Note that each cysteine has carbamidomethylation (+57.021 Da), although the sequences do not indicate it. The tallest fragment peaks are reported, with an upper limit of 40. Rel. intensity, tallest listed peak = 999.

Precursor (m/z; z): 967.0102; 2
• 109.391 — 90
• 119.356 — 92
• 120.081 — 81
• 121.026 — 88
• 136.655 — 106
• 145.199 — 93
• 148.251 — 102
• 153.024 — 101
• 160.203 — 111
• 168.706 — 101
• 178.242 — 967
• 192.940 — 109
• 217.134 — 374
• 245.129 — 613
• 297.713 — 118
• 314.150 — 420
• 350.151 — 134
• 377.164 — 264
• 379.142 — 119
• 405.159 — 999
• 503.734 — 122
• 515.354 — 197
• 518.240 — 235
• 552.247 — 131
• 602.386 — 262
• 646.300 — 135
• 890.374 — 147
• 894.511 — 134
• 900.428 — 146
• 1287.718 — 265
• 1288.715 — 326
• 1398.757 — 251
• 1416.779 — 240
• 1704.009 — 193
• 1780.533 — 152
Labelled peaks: {"120.08": "immonium F", "217.13": "a2", "245.13": "b2", "377.16": "a3", "405.16": "b3", "515.35": "y5", "518.24": "b4", "602.39": "y6", "646.30": "b5", "890.37": "b7", "1287.72": "y12", "1288.72": "y12 iso1", "1398.76": "y13-NH3"}
Putative IDs:
* (+26)-FACLQEDLNTLSGVLVK - 0.40
Observed mass: 1932.006 Da

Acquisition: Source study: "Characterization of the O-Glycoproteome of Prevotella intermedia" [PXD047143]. The sample was obtained from Prevotella intermedia ATCC 25611 = DSM 20706. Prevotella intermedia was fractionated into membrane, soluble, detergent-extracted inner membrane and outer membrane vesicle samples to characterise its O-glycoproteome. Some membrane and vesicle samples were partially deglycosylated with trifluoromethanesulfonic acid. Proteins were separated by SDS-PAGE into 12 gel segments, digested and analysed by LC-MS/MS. Conditions of this sample: strain: ATCC 25611. The digestion used trypsin. Fragmentation by HCD; spectra measured on Orbitrap Fusion Lumos.